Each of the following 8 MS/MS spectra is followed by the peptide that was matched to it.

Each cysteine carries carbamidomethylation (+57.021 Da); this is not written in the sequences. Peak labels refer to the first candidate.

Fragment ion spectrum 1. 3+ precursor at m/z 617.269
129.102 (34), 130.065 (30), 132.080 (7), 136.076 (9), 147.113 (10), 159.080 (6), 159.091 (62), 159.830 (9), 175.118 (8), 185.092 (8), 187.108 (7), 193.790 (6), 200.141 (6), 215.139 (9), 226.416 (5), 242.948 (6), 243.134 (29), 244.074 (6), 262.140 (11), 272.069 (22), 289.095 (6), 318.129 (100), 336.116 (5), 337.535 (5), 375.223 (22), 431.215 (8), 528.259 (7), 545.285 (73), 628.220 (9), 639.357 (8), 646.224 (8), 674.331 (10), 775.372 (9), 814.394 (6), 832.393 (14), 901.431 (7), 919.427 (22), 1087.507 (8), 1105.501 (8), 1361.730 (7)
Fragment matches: 175.118 -> y1 +R; 545.285 -> y4 +PIC; 674.331 -> y5 +E; 775.372 -> y6 +T; 832.393 -> y7 +G; 919.427 -> y8 +S; 1105.501 -> y9 +W; 646.224 -> b6; 528.259 -> y4-NH3; 814.394 -> y7-H2O; 901.431 -> y8-H2O; 1087.507 -> y9-H2O; 272.069 -> b2-H2O; 628.220 -> b6-H2O; 289.095 -> int(CQ); 159.091 -> imm(W)
Peptide: ECQGNGVWSGTEPICR
Estimated probability: 99%
Other contenders: n/a
Protein: Complement C2 (C2, P06681); Species: Homo sapiens; Neutral mass: 1848.785 Da; Stretches of unproven order: E1-G6, P13-C15

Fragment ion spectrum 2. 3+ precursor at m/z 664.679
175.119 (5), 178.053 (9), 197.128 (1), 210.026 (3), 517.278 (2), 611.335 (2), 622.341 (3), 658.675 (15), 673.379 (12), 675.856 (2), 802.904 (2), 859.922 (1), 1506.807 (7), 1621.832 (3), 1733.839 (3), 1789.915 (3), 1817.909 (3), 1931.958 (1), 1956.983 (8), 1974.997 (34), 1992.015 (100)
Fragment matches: 175.119 -> y1 +R; 622.341 -> y5; 611.335 -> y10^2; 675.856 -> y11^2 +E; 1506.807 -> y12 +R; 1621.832 -> y13 +D; 859.922 -> b14^2; 1817.909 -> b15 +V; 802.904 -> y13-NH3^2; 1733.839 -> y14-NH3; 1789.915 -> a15; 658.675 -> prec-H2O^3; 1992.015 -> prec
Peptide: QLEDRENVVMRPNHVR
Estimated probability: 90%
Other contenders: n/a
Protein: WAP, Kazal, immunoglobulin, Kunitz and NTR domain-containing protein 2 (WFIKKN2, Q8TEU8); Species: Homo sapiens; Neutral mass: 1991.015 Da; Stretches of unproven order: Q1-E3, N7-R11, P12-H14

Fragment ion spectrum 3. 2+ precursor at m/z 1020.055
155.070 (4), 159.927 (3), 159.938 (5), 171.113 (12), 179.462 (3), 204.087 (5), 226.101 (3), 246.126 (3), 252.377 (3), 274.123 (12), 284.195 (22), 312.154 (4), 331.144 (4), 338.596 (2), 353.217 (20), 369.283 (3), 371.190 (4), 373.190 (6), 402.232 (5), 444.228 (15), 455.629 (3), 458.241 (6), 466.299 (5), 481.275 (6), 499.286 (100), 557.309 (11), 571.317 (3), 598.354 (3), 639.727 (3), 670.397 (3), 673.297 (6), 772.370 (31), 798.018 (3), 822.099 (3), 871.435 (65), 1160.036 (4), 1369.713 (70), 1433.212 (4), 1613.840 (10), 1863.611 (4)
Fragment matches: 402.232 -> y4; 499.286 -> y5 +P; 598.354 -> y6 +V; 1369.713 -> y12; 171.113 -> b2 +VA; 284.195 -> b3 +L; 557.309 -> b5 +IC; 670.397 -> b6 +L; 481.275 -> y5-H2O; 246.126 -> int(IC-CO); 274.123 -> int(IC); 458.241 -> int(ALIC); 673.297 -> int(PPEWY)
Peptide: VALICLPPEWYVVPPGTK
Estimated probability: 90%
Other contenders: n/a
Neutral mass: 2038.095 Da; Stretches of unproven order: V1-A2, I4-C5, P7-V12, P15-K18

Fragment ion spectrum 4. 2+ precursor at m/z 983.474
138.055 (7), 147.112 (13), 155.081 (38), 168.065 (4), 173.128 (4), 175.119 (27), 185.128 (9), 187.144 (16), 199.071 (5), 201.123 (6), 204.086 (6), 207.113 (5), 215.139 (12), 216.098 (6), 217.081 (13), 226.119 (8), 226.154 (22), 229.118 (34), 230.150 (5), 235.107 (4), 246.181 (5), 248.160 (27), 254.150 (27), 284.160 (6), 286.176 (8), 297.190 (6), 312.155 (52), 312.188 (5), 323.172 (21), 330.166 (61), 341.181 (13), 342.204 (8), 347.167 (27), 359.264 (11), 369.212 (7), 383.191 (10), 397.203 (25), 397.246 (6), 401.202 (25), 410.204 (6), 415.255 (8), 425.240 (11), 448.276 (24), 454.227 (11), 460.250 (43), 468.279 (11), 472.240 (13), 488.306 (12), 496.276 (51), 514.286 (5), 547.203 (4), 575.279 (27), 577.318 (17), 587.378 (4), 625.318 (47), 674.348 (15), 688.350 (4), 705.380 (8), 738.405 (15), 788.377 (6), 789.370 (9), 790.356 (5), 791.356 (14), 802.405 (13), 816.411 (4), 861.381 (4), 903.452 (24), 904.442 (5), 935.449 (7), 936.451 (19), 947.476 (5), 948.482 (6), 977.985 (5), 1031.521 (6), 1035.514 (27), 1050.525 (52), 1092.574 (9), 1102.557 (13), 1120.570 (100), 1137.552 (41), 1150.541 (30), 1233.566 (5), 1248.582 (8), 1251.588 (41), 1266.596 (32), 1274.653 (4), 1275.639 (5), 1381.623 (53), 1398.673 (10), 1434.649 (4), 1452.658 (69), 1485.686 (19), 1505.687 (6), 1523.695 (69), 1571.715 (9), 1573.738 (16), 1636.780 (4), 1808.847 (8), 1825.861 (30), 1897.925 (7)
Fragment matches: 175.119 -> y1 +R; 347.167 -> y3 +GD; 460.250 -> y4 +I; 575.279 -> y5 +D; 674.348 -> y6 +V; 802.405 -> y7 +Q; 903.452 -> y8 +T; 1050.525 -> y9 +F; 1137.552 -> y10 +S; 1266.596 -> y11 +E; 1381.623 -> y12 +D; 1452.658 -> y13 +A; 1523.695 -> y14 +A; 1636.780 -> y15 +I; 229.118 -> b2 +ID; 330.166 -> b3 +T; 514.286 -> b5 +IA; 1248.582 -> y11-H2O; 1434.649 -> y13-H2O; 1505.687 -> y14-H2O; 312.155 -> b3-H2O; 425.240 -> b4-H2O; 496.276 -> b5-H2O; 201.123 -> a2; 185.128 -> int(IA); 187.144 -> int(TI-CO); 199.071 -> int(DT-H2O); 207.113 -> int(SF-CO); 215.139 -> int(TI); 217.081 -> int(DT); 235.107 -> int(SF); 286.176 -> int(TIA); 401.202 -> int(DTIA)
Peptide: IDTIAADESFTQVDIGDR
Estimated probability: 99%
Other contenders: n/a
Protein: Ephrin type-A receptor 4 (EPHA4, P54764); Species: Homo sapiens; Neutral mass: 1964.933 Da; Stretches of unproven order: I1-D2, G16-D17

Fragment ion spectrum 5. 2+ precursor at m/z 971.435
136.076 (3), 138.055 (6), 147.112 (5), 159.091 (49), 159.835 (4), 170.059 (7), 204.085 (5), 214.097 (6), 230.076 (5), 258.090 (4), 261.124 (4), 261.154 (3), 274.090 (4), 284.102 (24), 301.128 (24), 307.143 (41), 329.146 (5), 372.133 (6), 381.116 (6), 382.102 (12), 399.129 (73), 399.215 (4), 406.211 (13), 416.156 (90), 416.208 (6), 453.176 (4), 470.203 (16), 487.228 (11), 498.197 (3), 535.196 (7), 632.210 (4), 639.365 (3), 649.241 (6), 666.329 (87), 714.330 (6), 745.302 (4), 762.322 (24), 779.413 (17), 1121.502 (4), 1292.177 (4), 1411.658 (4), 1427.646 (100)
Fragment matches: 147.112 -> y1 +K; 307.143 -> y2 +C; 406.211 -> y3 +V; 666.329 -> y5 +PY; 779.413 -> y6 +L; 1427.646 -> y11; 714.330 -> y11^2; 301.128 -> b2 +WN; 416.156 -> b3 +D; 284.102 -> b2-NH3; 399.129 -> b3-NH3; 498.197 -> b4-NH3; 230.076 -> int(ND); 258.090 -> int(PC); 261.124 -> int(PY); 329.146 -> int(NDV); 372.133 -> int(PCN); 535.196 -> int(PCNY); 649.241 -> int(PCNYN); 762.322 -> int(PCNYNL); 136.076 -> imm(Y); 159.091 -> imm(W)
Peptide: WNDVPCNYNLPYVCK
Estimated probability: 99%
Other contenders: n/a
Protein: Neurocan core protein (NCAN, O14594); Species: Homo sapiens; Neutral mass: 1940.855 Da; Stretches of unproven order: W1-N2, P5-N9, P11-Y12

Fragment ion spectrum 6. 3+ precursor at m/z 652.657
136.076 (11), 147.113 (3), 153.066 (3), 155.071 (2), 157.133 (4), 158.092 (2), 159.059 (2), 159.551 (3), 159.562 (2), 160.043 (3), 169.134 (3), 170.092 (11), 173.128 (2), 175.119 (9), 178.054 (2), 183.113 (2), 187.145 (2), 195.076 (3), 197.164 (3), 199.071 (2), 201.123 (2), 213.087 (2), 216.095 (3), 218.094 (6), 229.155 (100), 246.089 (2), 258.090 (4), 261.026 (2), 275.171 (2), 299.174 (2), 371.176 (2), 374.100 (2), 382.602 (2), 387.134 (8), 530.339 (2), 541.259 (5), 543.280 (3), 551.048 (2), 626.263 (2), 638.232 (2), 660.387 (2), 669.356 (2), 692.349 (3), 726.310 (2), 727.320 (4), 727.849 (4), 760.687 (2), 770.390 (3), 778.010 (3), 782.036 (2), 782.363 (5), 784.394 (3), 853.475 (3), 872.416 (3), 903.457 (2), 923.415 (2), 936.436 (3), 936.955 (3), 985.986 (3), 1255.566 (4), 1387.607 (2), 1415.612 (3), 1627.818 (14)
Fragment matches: 229.155 -> y2 +PL; 853.475 -> b8; 727.849 -> b13^2; 784.394 -> b14^2 +L; 371.176 -> y3-H2O; 157.133 -> a2; 387.134 -> int(PCE); 541.259 -> int(PEDAK)
Peptide: ALKPEDAKPCESQLCPL
Estimated probability: 90%
Other contenders: n/a
Protein: A disintegrin and metalloproteinase with thrombospondin motifs 8 (ADAMTS8, Q9UP79); Species: Homo sapiens; Neutral mass: 1954.949 Da; Stretches of unproven order: A1-K8, P9-Q13, P16-L17

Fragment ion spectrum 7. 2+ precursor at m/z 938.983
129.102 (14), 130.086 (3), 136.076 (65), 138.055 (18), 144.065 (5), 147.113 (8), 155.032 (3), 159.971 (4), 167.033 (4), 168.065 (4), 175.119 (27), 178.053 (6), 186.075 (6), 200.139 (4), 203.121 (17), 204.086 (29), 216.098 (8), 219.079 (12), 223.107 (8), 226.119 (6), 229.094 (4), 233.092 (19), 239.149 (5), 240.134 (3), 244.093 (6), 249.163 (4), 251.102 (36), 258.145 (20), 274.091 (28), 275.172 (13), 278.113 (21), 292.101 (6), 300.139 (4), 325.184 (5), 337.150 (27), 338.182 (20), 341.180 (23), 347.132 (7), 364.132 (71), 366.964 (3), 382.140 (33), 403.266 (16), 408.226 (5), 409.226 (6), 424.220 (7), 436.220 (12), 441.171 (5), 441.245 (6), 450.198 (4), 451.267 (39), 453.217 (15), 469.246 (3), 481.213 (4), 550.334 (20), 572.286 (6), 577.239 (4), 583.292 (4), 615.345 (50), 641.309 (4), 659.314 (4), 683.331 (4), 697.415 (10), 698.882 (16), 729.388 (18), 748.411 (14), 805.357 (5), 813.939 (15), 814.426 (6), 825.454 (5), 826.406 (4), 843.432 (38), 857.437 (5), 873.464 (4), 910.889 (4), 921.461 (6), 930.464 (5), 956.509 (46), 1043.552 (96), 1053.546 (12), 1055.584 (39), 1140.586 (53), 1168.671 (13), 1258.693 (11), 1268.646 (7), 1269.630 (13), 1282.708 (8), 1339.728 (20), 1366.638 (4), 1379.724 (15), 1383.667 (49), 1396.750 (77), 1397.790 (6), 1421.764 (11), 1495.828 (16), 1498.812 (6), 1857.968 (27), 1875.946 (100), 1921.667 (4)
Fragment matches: 147.113 -> y1 +K; 275.172 -> y2 +Q; 403.266 -> y3 +K; 615.345 -> y5 +PD; 729.388 -> y6 +N; 843.432 -> y7 +N; 956.509 -> y8 +I; 1055.584 -> y9 +V; 1168.671 -> y10 +L; 1282.708 -> y11 +N; 1339.728 -> y12 +G; 1396.750 -> y13 +G; 698.882 -> y13^2; 1495.828 -> y14 +V; 748.411 -> y14^2; 813.939 -> y15^2 +M; 857.437 -> y16^2 +S; 251.102 -> b2 +YS; 382.140 -> b3 +M; 481.213 -> b4 +V; 921.461 -> b9; 129.102 -> y1-H2O; 130.086 -> y1-NH3; 258.145 -> y2-NH3; 826.406 -> y7-NH3; 1379.724 -> y13-NH3; 233.092 -> b2-H2O; 364.132 -> b3-H2O; 577.239 -> b6-H2O; 805.357 -> b8-NH3; 223.107 -> a2; 453.217 -> a4; 930.464 -> prec-NH3^2; 219.079 -> int(SM); 229.094 -> int(NN); 341.180 -> int(PDK); 441.171 -> int(NNPD); 441.245 -> int(VINN); 136.076 -> imm(Y)
Peptide: YSMVGGNLVINNPDKQK
Estimated probability: 99%
Other contenders: n/a
Protein: Contactin-1 (CNTN1, Q12860); Species: Homo sapiens; Neutral mass: 1875.951 Da; Stretches of unproven order: P13-D14

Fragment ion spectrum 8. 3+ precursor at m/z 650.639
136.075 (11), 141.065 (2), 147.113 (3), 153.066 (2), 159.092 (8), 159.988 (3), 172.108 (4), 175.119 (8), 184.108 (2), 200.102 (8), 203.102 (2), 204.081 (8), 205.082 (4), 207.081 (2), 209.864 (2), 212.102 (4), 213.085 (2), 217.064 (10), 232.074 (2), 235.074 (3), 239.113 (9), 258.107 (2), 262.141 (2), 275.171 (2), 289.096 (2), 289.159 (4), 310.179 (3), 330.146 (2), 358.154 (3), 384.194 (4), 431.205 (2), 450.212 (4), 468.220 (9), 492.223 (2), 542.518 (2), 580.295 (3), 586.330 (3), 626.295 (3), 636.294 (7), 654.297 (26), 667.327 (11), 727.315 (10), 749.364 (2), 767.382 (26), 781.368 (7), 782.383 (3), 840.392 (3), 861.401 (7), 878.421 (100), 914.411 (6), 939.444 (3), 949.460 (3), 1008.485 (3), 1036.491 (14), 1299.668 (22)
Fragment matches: 175.119 -> y1 +R; 289.159 -> y2 +N; 262.141 -> y4^2 +PH; 580.295 -> y5 +G; 667.327 -> y6 +S; 781.368 -> y7 +N; 878.421 -> y8 +P; 949.460 -> y9 +A; 1036.491 -> y10 +S; 239.113 -> b2 +HT; 468.220 -> b5 +ASA; 654.297 -> b6 +W; 767.382 -> b7 +L; 384.194 -> b7^2; 914.411 -> b8 +M(ox); 861.401 -> y8-NH3; 431.205 -> y8-NH3^2; 450.212 -> b5-H2O; 636.294 -> b6-H2O; 749.364 -> b7-H2O; 492.223 -> b9-H2O^2; 1008.485 -> b10-CH4SO; 184.108 -> int(PN-CO); 207.081 -> int(M(ox)S-CO); 212.102 -> int(PN); 217.064 -> int(M(ox)S-H2O); 235.074 -> int(M(ox)S); 159.092 -> imm(W)
Peptide: HTASAWLM(ox)SAPNSGPHNR
Estimated probability: 99%
Other contenders: n/a
Protein: N-acetylmuramoyl-L-alanine amidase (PGLYRP2, Q96PD5); Species: Homo sapiens; Neutral mass: 1948.895 Da; Stretches of unproven order: H1-T2, A3-A5, P15-H16

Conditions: Derived from Homo sapiens. Proteins were digested with trypsin. Spectra from Q Exactive. Fragments with a clear isotope pattern were recalculated as singly charged ions.